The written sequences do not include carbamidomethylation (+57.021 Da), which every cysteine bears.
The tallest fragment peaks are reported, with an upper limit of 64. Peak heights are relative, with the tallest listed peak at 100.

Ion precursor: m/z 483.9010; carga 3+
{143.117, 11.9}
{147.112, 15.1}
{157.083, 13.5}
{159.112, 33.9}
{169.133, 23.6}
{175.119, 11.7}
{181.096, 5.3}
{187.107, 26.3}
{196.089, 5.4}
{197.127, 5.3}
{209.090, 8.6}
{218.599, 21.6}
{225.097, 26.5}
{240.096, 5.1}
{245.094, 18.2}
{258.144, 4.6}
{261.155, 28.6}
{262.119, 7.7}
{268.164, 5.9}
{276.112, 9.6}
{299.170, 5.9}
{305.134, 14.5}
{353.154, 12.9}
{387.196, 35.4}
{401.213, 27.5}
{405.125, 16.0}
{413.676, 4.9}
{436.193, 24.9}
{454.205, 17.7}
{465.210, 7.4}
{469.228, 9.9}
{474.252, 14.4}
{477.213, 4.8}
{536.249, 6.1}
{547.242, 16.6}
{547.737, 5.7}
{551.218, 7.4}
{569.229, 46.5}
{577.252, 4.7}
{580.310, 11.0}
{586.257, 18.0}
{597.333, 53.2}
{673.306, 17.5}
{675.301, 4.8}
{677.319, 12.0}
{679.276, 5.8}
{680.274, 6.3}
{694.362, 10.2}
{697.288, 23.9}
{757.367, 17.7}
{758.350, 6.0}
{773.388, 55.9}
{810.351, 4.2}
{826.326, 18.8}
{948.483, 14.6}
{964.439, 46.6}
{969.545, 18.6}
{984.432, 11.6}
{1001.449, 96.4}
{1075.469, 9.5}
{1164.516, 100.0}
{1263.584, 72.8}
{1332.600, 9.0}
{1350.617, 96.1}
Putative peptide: VSVAEGPHHAGCTK - 99%
Intensity explained: 36%
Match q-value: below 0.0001
Protein match: Papilin (PAPLN, O95428)
Marked peaks: 147.11 [y1]; 159.11 [a2]; 187.11 [b2]; 258.14 [internal-SVA]; 268.16 [b3-H2O]; 465.21 [y4]; 536.25 [y5]; 547.24 [y10^2]; 673.31 [y6]; 964.44 [y9]; 1075.47 [y10-H2O]; 1164.52 [y11]; 1263.58 [y12]; 1332.60 [y13-H2O]; 1350.62 [y13]

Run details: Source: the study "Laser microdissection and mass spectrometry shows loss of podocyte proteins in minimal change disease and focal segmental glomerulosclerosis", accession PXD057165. This one is from Homo sapiens. The sample: material: kidney glomeruli (laser-microdissected, FFPE biopsy); clinical group: membranous nephropathy. Cleavage enzyme: trypsin. Instrument = Q Exactive.